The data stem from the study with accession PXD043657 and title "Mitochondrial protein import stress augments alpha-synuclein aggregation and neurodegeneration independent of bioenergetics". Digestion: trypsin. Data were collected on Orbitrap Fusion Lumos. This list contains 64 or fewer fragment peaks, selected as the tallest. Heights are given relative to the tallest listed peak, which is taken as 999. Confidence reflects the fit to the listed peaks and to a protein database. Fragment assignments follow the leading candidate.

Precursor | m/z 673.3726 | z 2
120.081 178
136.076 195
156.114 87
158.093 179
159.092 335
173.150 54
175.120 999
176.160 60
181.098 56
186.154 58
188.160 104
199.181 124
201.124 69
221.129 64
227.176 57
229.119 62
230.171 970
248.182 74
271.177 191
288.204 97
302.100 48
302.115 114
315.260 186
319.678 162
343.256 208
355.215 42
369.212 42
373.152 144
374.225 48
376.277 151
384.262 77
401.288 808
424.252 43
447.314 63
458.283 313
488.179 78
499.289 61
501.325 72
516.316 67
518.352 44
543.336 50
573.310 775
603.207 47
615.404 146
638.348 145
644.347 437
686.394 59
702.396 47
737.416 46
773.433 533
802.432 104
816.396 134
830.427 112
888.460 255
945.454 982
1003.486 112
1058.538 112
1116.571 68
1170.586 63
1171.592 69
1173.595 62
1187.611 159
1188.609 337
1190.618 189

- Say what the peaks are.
  y1 +R 175.120, y2 +L 288.204, y3 +L 401.288, y4 +D 516.316, y5 +W 702.396, y6 +A 773.433, y7 +D 888.460, y8 +D 1003.486, b1 +[TMT6plex]-L 343.256, b2 +D 458.283, b3 +D 573.310, b4 +A 644.347, b5 +W 830.427, b6 +D 945.454, b7 +L 1058.538, y1-NH3 158.093, y2-NH3 271.177, y3-NH3 384.262, y4-NH3 499.289, a1 315.260, a5 802.432, internal LL-CO 199.181, internal DL-CO 201.124, internal LL 227.176, internal DL 229.119, internal DDA 302.100, internal WD 302.115, internal DAW 373.152, internal DDAW 488.179, imm(W) 159.092, cleaved tag 230.171

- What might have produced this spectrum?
  [TMT6plex]-LDDAWDLLR
Confidence in the match: near certain

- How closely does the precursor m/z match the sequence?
  The m/z calculates to 673.3693, so the error is +4.9 ppm.

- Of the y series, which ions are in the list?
  y1, y2, y3, y4, y5, y6, y7 and y8.

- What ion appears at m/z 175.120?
  That's y1 at m/z 175.120, in other words the last residue (R), charge 1+.